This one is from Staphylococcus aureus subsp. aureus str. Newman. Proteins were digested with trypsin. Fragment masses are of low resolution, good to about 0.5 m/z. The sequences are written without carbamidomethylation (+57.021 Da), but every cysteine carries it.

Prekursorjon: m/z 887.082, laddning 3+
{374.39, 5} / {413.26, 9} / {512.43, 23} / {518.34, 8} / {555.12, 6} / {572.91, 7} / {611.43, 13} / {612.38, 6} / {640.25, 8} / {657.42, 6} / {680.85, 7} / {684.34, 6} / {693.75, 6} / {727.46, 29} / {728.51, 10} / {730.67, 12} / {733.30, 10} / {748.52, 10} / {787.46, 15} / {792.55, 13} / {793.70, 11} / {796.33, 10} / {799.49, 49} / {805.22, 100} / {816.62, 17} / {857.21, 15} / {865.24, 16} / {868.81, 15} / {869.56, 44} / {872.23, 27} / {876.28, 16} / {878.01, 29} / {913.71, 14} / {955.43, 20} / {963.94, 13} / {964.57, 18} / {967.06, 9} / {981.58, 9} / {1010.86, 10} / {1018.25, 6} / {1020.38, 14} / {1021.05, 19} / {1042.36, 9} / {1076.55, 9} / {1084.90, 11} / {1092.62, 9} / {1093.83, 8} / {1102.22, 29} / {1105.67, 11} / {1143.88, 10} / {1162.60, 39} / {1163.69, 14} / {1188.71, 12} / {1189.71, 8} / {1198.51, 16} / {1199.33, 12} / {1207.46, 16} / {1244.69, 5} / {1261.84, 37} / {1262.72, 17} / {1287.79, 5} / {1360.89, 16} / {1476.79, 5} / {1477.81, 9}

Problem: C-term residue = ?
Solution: R, that is, arginine.

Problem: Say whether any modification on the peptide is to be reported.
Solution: None.

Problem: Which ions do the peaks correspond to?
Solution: 640.25: y5, 727.46: y6 +S, 955.43: y8 +DI, 1042.36: y9 +S, 693.75: y12++ +DNN, 792.55: y14++ +PT, 913.71: y16++ +NK, 963.94: y17++ +T, 1020.38: y18++ +I, 680.85: y18+++, 1102.22: y19++ +Y, 1207.46: y21++ +PI, 805.22: y21+++, 733.30: b6, 1076.55: b9 +TNK, 967.06: b17++, 1010.86: b18++ +S, 684.34: y12-H2O++, 728.51: y6 isotope

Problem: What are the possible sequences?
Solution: DMPIYITNKPTDNNSDISYSTNR - confident

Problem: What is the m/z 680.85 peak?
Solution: m/z 680.85 represents y18+++, namely the last 18 residues (ITNKPTDNNSDISYSTNR), charge 3+.

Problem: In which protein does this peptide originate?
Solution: Virulence-related phage protein (NWMN_2615, A0A0H3KRX1), residues 13 to 35.